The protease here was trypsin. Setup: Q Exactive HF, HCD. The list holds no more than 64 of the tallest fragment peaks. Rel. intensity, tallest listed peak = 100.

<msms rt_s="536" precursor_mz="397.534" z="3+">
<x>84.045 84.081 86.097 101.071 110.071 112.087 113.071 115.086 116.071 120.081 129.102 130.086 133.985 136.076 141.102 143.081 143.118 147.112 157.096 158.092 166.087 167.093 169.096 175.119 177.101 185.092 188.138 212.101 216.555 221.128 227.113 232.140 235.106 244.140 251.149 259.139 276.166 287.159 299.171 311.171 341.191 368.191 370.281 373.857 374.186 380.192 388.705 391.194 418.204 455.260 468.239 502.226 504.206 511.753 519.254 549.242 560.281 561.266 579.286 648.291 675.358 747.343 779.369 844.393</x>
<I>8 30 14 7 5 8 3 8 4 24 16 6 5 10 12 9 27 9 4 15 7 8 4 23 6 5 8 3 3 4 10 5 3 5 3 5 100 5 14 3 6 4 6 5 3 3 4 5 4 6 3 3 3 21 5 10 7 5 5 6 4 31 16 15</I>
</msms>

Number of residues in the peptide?
Number of residues: 10.

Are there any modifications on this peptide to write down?
No, none to report.

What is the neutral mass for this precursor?
1189.580 Da [(m/z − 1.00728) × 3].

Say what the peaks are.
175.119	y1 +R
276.166	y2 +T
391.194	y3 +D
519.254	y4 +Q
779.369	y6 +PY
468.239	y7^2 +R
511.753	y8^2 +S
560.281	y9^2 +P
373.857	y9^3
169.096	b2 +AP
158.092	y1-17
259.139	y2-17
502.226	y4-17
141.102	a2
341.191	internal-PSR
504.206	internal-PYQD
84.045	imm. Q-17
101.071	imm. Q
112.087	imm. R-17
136.076	imm. Y

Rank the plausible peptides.
APSRPYQDTR
Probability correct: 0.99